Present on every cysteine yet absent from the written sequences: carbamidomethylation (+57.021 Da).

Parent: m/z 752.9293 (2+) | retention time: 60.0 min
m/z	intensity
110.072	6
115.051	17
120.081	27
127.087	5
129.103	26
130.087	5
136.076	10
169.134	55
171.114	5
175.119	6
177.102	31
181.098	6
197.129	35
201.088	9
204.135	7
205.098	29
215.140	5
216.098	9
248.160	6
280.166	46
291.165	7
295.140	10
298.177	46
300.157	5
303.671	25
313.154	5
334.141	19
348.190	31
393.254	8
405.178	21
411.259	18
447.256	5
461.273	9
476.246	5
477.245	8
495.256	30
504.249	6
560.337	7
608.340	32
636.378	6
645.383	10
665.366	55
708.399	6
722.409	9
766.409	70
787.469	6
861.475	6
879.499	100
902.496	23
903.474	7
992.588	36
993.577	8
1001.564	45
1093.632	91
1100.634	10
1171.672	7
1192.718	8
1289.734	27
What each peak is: 204.135 -> y(2) +GK | 291.165 -> y(3) +S | 348.190 -> y(4) +G | 461.273 -> y(5) +L | 608.340 -> y(6) +F | 665.366 -> y(7) +G | 766.409 -> y(8) +T | 879.499 -> y(9) +L | 992.588 -> y(10) +I | 1093.632 -> y(11) +T | 1192.718 -> y(12) +V | 1289.734 -> y(13) +P | 645.383 -> y(13)^2 | 115.051 -> b(1) +[Carbamyl]-A | 216.098 -> b(2) +T | 313.154 -> b(3) +P | 129.103 -> y(1)-H2O | 130.087 -> y(1)-NH3 | 861.475 -> y(9)-H2O | 636.378 -> y(13)-H2O^2 | 295.140 -> b(3)-H2O | 495.256 -> b(5)-H2O | 169.134 -> int(PV-CO) | 171.114 -> int(LG) | 177.102 -> int(GF-CO) | 197.129 -> int(PV) | 205.098 -> int(GF) | 215.140 -> int(TI) | 280.166 -> int(TPV-H2O) | 298.177 -> int(TPV) | 120.081 -> imm. F
Proposed peptide: [Carbamyl]-ATPVTILTGFLGSGK - 0.80
Precursor neutral mass: 1503.844 Da

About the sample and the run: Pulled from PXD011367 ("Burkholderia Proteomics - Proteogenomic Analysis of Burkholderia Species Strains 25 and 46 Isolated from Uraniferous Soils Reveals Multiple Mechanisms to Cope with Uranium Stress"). Species of origin: Burkholderia sp. H5.7(2011). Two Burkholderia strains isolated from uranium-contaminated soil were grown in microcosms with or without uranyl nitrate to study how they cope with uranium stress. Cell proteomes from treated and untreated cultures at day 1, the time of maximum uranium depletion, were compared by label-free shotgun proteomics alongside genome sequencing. Sample details: strain: SRS-46; genome: SAMN08567954; material: cells; treatment: uranyl nitrate; dose: 1000 µM uranium; time: 1 day; medium: 4 M medium with 0.04% yeast extract. Digest: trypsin. Measured on Q Exactive.